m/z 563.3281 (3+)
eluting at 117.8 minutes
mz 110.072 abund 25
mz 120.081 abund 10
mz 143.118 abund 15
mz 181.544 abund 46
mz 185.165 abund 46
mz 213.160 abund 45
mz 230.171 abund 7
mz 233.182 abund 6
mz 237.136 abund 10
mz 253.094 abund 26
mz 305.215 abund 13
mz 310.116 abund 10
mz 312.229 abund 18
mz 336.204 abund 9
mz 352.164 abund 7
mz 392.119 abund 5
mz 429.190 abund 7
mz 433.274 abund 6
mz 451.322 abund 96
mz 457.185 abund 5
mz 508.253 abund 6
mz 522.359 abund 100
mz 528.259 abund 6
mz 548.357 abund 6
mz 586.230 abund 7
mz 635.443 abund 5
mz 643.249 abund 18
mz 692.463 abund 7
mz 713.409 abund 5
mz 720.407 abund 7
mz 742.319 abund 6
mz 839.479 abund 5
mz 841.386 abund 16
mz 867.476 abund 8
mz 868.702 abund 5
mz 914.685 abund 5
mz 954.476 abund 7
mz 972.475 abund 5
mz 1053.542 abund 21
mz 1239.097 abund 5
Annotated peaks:
451.322,y1 +K[+304.2071]
522.359,y2 +A
635.443,y3 +L
692.463,y4 +G
213.160,b2 +VL
312.229,b3 +V
548.357,b5 +VH
720.407,b7 +DG
867.476,b8 +F
1053.542,b10 +EG
185.165,a2
839.479,a8
237.136,int. VH
253.094,int. HD
310.116,int. HDG
336.204,int. VVH
352.164,int. VHD
457.185,int. HDGF
110.072,imm(H)
120.081,imm(F)
305.215,tag ion
Interpretation: VLVVHDGFEGLAK[+304.2071]
Confidence: confident
PTMs: a TMTpro tag on K13
Molecular formula: C72[13C]7H127N17[15N]2O21
Theoretical neutral mass: 1686.9629 Da
Explained intensity: 72%
Bonds covered: 9 of 12
From protein: ATP-dependent 6-phosphofructokinase, muscle type (Pfkm, P47857)
Species: Mus musculus
Measured neutral mass: 1686.962 Da
Residues whose order the peaks leave open: V1-L2, V4-H5, D6-G7

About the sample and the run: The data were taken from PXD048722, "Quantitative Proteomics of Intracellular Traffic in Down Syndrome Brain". Species: Mus musculus. Recorded for this sample: strain: Ts65Dn x B6C3F1 offspring; material: cerebral cortex synaptic fraction; extract: Triton-insoluble synaptic fraction. Proteolysis was carried out with trypsin. The peptides were measured on Orbitrap Fusion.